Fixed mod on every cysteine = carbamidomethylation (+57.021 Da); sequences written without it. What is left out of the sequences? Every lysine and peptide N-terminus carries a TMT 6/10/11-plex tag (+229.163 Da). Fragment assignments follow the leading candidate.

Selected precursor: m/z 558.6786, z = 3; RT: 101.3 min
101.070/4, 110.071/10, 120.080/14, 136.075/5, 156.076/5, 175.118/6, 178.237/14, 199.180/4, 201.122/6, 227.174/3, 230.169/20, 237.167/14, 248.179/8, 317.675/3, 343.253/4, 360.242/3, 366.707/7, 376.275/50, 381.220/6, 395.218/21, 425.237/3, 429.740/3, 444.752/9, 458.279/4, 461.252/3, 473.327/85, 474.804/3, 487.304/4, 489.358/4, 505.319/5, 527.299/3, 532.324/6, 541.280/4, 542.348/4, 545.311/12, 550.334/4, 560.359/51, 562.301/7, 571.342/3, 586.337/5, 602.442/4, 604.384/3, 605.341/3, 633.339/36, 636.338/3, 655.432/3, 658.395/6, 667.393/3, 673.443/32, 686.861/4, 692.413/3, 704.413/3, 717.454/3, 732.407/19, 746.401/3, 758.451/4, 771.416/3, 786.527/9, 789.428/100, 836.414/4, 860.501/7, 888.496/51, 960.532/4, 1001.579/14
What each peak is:
y1 +K: 376.275
y2 +P: 473.327
y2^2: 237.167
y3 +S: 560.359
y4 +I: 673.443
y5 +L: 786.527
b3 +SGS: 461.252
b4 +T: 562.301
b5 +A: 633.339
b6 +V: 732.407
b7 +G: 789.428
b8 +V: 888.496
b9 +L: 1001.579
y3-18: 542.348
y4-18: 655.432
b7-18: 771.416
a5: 605.341
a6: 704.413
a8: 860.501
LI-28 internal: 199.180
IS internal: 201.122
LI internal: 227.174
cleaved tag: 230.169
Possible identities:
#1 SGSTAVGVLISPK: high, 99%
Elemental formula: C69[13C]8H134N16[15N]2O22
Calculated monoisotopic mass: 1673.0129 Da
Error: +0.6 ppm
Explained intensity: 70%
Cleavages seen: 10 of 12
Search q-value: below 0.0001
Species: Felis catus
Neutral mass: 1673.014 Da
Residues whose order the peaks leave open: S1-S3

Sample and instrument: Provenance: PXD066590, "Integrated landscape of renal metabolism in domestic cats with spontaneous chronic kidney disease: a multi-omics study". Derived from Felis catus. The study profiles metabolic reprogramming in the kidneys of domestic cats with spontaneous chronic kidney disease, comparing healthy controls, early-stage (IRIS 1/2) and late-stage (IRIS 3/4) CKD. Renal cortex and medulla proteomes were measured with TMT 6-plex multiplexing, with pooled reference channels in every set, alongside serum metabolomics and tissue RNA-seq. Proteolysis: trypsin. Source instrument: Orbitrap Fusion Lumos.